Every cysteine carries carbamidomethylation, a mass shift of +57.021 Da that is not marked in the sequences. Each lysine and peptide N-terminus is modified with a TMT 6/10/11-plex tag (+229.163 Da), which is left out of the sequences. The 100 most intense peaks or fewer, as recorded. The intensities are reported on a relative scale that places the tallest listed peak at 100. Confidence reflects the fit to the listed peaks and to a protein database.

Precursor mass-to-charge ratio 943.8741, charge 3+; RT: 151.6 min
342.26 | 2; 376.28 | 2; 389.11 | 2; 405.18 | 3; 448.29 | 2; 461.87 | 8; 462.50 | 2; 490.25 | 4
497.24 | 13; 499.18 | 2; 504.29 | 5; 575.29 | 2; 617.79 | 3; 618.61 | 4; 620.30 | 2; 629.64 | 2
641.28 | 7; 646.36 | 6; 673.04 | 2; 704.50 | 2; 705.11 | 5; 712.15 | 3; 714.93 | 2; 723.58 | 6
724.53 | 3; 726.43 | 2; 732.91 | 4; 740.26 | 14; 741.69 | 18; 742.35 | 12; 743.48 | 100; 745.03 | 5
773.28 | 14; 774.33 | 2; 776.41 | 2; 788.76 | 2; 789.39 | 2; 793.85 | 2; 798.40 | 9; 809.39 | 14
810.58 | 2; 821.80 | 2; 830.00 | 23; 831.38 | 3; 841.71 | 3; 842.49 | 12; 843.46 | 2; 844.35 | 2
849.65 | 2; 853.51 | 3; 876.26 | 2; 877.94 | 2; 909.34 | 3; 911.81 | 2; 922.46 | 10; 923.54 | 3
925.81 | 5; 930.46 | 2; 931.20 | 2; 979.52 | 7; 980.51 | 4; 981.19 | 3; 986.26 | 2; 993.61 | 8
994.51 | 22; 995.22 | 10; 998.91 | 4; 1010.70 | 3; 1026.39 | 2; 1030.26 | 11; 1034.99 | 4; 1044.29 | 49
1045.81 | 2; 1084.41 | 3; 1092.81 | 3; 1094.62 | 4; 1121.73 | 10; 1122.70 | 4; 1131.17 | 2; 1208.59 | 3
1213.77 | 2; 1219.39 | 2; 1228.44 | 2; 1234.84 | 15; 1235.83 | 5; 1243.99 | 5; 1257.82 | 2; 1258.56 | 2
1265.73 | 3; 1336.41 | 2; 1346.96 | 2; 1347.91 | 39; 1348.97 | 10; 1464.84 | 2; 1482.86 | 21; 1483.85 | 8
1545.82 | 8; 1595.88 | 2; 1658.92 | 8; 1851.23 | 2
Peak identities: 376.28 -> y1; 497.24 -> b7++; 499.18 -> b3; 504.29 -> y2; 575.29 -> y3; 726.43 -> y5-NH3; 741.69 -> y11++; 743.48 -> y5; 798.40 -> y12++; 809.39 -> b5; 810.58 -> b5 isotope; 830.00 -> y20+++; 842.49 -> y6; 843.46 -> y6 isotope; 922.46 -> b6; 923.54 -> b6 isotope; 979.52 -> y7; 980.51 -> y7 isotope; 993.61 -> b7; 994.51 -> b15++; 1044.29 -> b16++; 1094.62 -> y8; 1121.73 -> b8; 1122.70 -> b8 isotope; 1234.84 -> b9; 1235.83 -> b9 isotope; 1257.82 -> y9; 1347.91 -> b10; 1348.97 -> b10 isotope; 1482.86 -> y11; 1483.85 -> y11 isotope; 1595.88 -> y12; 1851.23 -> b14
Best candidate: LVGFYLAQILPQYDHVPAAQK (99%)
Modified residues: only the fixed ones | Molecular formula: C129[13C]8H211N29[15N]2O33 | Monoisotopic mass: 2828.5995 Da | Mass error: +0.4 ppm | Protein match: Apoptosis inhibitory 5 (PAPYR_4400, A0ABQ8UMG6) | Measured neutral mass: 2828.600 Da | Order taken from the database: V2-G3, F4-Y5, P11-Q12, P17-A18

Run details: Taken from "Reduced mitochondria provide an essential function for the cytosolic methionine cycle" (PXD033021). This sample is of Paratrimastix pyriformis origin. Sample conditions: material: cells; tmt channels: differential centrifugation subcellular fractions (LOPIT). Enzyme used for proteolysis: trypsin. Note that the data were acquired on Orbitrap Fusion with CID fragmentation. Low-resolution MS/MS; allow 0.5 m/z on fragment masses.